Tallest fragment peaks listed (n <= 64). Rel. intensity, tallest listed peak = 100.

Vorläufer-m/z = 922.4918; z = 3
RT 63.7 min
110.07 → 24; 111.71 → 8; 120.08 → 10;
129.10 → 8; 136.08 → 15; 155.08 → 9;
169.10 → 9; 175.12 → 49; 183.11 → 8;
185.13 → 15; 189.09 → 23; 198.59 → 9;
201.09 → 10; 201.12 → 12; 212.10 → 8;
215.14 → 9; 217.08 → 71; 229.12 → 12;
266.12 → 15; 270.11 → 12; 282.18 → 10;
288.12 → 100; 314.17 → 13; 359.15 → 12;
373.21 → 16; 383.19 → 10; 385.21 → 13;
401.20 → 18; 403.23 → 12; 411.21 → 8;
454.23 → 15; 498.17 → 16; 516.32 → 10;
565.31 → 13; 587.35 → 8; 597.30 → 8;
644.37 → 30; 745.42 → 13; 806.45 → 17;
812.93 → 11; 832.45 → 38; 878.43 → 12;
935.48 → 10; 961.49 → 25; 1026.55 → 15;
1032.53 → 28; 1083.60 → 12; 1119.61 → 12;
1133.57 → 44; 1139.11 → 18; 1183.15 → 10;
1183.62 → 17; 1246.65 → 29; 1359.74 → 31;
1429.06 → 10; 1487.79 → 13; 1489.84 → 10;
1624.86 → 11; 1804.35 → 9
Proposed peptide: SEALAELSVLQHQILTAESTGALLDR - 0.50; else SEALAELSVLQHQLLTAESTGALLDR - 0.50
I/L variants: identical fragment masses.
Observed mass: 2764.454 Da
Marked peaks under the best match: b3+ at 288.12; b2+ at 217.08; y1+ at 175.12; y11+ at 1133.57; y8+ at 832.45; y13+ at 1359.74; y6+ at 644.37; y12+ at 1246.65; y10+ at 1032.53; y9+ at 961.49; Imm-H at 110.07; a2+ at 189.09; y21-NH3++ at 1139.11; b4+ at 401.20; y7++ at 373.21; y19++ at 1026.55; b5-H2O+ at 454.23; int. QH at 266.12; int. AL at 185.13; y6-NH3++ at 314.17; y7+ at 745.42; y14+ at 1487.79; int. EALA at 385.21; b3-H2O+ at 270.11; y3+ at 403.23; int. LS at 201.12; int. LD at 229.12; y15++ at 812.93; y15+ at 1624.86; y4+ at 516.32; int. EA at 201.09; y22++ at 1183.15; b4-H2O+ at 383.19; int. LT at 215.14; y5+ at 587.35; int. LS-H2O at 183.11

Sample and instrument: The digesting enzyme was trypsin. Acquisition details: instrument Q Exactive, fragmentation HCD.